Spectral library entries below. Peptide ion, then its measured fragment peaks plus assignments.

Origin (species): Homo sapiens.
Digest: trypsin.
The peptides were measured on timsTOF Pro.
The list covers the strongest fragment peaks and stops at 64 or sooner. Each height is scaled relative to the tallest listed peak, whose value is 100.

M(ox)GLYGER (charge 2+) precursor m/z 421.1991
276.118 -- 4
277.193 -- 3
285.129 -- 4
304.166 -- 5 y2
305.160 -- 8
307.172 -- 3
316.132 -- 3
317.172 -- 4
318.151 -- 6 b3
322.190 -- 11
325.635 -- 5
327.127 -- 5
331.660 -- 8
338.206 -- 4
343.172 -- 4 y3-H2O
344.163 -- 10 y3-NH3
345.163 -- 13
353.179 -- 11
361.184 -- 39 y3
362.197 -- 4
363.661 -- 3
385.123 -- 3
389.203 -- 17 parent-CH4SO^2
401.170 -- 4
416.236 -- 3
438.236 -- 5
439.175 -- 4
453.228 -- 38
453.280 -- 4
455.196 -- 4
484.775 -- 3
488.760 -- 5
490.194 -- 3
507.220 -- 9 y4-NH3
522.273 -- 4
524.246 -- 100 y4
532.240 -- 5
532.286 -- 3
536.270 -- 4
541.237 -- 3
554.277 -- 41
569.300 -- 8
577.283 -- 3
605.291 -- 4
630.346 -- 4
630.364 -- 4
637.332 -- 20 y5
641.310 -- 23
643.293 -- 3
656.336 -- 15
658.355 -- 6
666.353 -- 5
680.320 -- 6
694.052 -- 4
694.354 -- 30 y6
698.328 -- 46
700.327 -- 3
704.334 -- 58
708.321 -- 4
711.322 -- 4
727.377 -- 7
737.336 -- 4
742.386 -- 12
755.351 -- 45
Match confidence: very high

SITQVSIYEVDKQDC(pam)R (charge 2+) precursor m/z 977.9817
195.075 -- 16
275.176 -- 11
301.187 -- 15
344.202 -- 12
349.166 -- 100 y2
353.195 -- 15
388.220 -- 13
393.210 -- 12
395.192 -- 14
398.210 -- 14
400.217 -- 14
414.227 -- 12
416.216 -- 12 TQVS internal
430.230 -- 23 b4
464.198 -- 23 y3
501.315 -- 11
511.290 -- 26 b5-H2O
512.253 -- 12
513.278 -- 11
529.303 -- 71 b5
573.306 -- 11
577.302 -- 11
580.309 -- 12
592.256 -- 54 y4
593.304 -- 11
598.322 -- 27 b6-H2O
603.637 -- 11
616.324 -- 12 b6
637.307 -- 11
661.319 -- 15 y10-H2O^2
693.391 -- 41
711.406 -- 74 b7-H2O
713.407 -- 28
713.832 -- 35 y11^2
720.347 -- 81 y5
721.340 -- 22
763.363 -- 15 y12^2
763.878 -- 19
804.796 -- 14
827.907 -- 12
828.391 -- 12
828.956 -- 12
835.371 -- 49 y6
836.363 -- 21
876.446 -- 12
877.922 -- 72 y14^2
897.417 -- 12
934.447 -- 23 y7
947.920 -- 12
956.471 -- 11
969.463 -- 16 parent-NH3^2
975.696 -- 12
979.953 -- 11
979.968 -- 13
980.415 -- 17
980.509 -- 13
1063.475 -- 17 y8
1226.548 -- 51 y9
1227.552 -- 55 y9 iso1
1339.623 -- 67 y10
1341.624 -- 17
1426.662 -- 90 y11
1525.726 -- 22 y12
1591.805 -- 11
Match confidence: very high

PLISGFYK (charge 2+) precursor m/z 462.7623
240.137 -- 19
256.108 -- 11
310.176 -- 20 y2
327.199 -- 16
334.789 -- 20
340.183 -- 11
351.637 -- 13
355.216 -- 10
358.214 -- 15
361.197 -- 24
362.730 -- 12
382.180 -- 15
385.221 -- 19
385.813 -- 26
388.657 -- 14
402.252 -- 43
404.255 -- 15
405.217 -- 12 ISGF internal
426.688 -- 11
427.198 -- 11
429.205 -- 13
437.240 -- 15
438.144 -- 18
444.239 -- 11
485.176 -- 13
491.265 -- 15
514.261 -- 11 y4
514.274 -- 12
515.335 -- 81
536.212 -- 26
544.292 -- 10
546.303 -- 12
557.314 -- 10
572.290 -- 17
585.332 -- 37
586.325 -- 23
597.347 -- 11
601.299 -- 68 y5
602.309 -- 11
603.313 -- 11
607.230 -- 12
614.369 -- 20
615.353 -- 11 b6
621.267 -- 28
634.342 -- 13
642.365 -- 11
649.288 -- 18
649.303 -- 16
651.388 -- 17
653.390 -- 13
662.368 -- 27
687.381 -- 15
697.303 -- 14
697.359 -- 14 y6-NH3
701.408 -- 100
714.384 -- 84 y6
723.429 -- 12
766.433 -- 10
770.429 -- 21
800.454 -- 11
814.454 -- 66
817.451 -- 13
827.466 -- 59 y7
867.469 -- 10
Match confidence: very high